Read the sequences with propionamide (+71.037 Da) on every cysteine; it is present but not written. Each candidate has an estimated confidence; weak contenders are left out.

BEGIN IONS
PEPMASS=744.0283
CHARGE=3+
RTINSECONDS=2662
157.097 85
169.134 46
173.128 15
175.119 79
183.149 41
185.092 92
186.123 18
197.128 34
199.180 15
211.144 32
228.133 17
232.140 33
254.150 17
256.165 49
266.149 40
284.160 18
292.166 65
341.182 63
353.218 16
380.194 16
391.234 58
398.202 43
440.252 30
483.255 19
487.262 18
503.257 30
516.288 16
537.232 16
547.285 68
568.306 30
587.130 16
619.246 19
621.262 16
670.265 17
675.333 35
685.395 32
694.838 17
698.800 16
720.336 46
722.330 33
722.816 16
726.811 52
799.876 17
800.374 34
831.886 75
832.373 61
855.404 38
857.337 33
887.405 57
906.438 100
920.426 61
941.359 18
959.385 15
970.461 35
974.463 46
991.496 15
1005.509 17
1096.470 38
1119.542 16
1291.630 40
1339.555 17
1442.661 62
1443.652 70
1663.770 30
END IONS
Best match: SPVGVQPILNEHTFCAGM[Oxidation]S[Formyl]K
Match confidence: 0.85
Modifications: oxidation on M18 and formylation on S19 | Formula: C96H152N26O31S2 | Error: +3.2 ppm | Intensity explained: 31% | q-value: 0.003 | Species: Homo sapiens | Precursor neutral mass: 2229.063 Da | Residues whose order the peaks leave open: S1-P2, P7-I8, N10-E11, T13-C15, A16-K20
Annotated peaks:
y5 537.232
y8 959.385
y9 1096.470
y11 1339.555
y11++ 670.265
y12++ 726.811
y14++ 831.886
b2 185.092
b3 284.160
b4 341.182
b5 440.252
b6 568.306
y15-NH3++ 887.405
b3-H2O 266.149
a2 157.097
a3 256.165
int(PVG) 254.150
int(PVGV) 353.218

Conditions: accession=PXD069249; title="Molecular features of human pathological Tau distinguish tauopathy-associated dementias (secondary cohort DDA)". Material from Homo sapiens was analysed. Sample conditions: material: brain tissue, Brodmann area 39; extract: sarkosyl-insoluble fraction; clinical group: progressive supranuclear palsy. The proteins underwent trypsin digestion. These are HCD spectra acquired on Q Exactive HF.